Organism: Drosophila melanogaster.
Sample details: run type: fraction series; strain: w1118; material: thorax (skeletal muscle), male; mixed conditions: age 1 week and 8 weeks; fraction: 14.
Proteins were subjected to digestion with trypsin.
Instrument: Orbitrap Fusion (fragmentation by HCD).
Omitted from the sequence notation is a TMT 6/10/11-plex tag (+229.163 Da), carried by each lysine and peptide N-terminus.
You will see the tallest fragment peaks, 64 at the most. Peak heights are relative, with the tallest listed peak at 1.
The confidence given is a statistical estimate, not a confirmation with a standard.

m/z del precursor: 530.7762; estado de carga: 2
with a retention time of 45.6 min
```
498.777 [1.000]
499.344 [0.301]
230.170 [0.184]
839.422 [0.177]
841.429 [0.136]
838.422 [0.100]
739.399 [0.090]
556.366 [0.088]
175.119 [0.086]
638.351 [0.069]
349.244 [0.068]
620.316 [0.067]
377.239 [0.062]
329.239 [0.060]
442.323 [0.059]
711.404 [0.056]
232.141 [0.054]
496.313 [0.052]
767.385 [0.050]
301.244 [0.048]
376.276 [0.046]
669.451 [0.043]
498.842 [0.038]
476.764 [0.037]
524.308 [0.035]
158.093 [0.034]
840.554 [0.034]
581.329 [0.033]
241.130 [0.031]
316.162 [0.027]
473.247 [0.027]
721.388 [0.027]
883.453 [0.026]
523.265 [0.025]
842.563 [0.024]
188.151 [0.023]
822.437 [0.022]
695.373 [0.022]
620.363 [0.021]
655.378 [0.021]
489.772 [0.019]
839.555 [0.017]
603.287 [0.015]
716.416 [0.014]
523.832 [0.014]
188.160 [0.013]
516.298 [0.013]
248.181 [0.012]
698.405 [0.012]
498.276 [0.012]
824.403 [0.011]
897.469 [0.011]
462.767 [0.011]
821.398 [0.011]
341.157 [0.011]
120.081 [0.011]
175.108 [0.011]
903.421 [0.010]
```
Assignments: 175.119 [y1 +R]; 377.239 [b1 +F]; 524.308 [b2 +F]; 581.329 [b3 +G]; 638.351 [b4 +G]; 739.399 [b5 +T]; 158.093 [y1-NH3]; 473.247 [y5-CH4SO]; 620.316 [y6-CH4SO]; 721.388 [b5-H2O]; 822.437 [b6-CH4SO]; 349.244 [a1]; 496.313 [a2]; 711.404 [a5]; 498.777 [precursor-CH4SO++]; 120.081 [immonium F]; 230.170 [cleaved tag]
Call: FFGGTM[Oxidation]R 0.99
Molecular formula: C45[13C]4H74N11[15N]O12S
Calculated mass: 1059.5374 Da
Precursor mass error: +0.4 ppm
Bond coverage: 6 of 6
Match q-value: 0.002
Residues the ladder does not order: none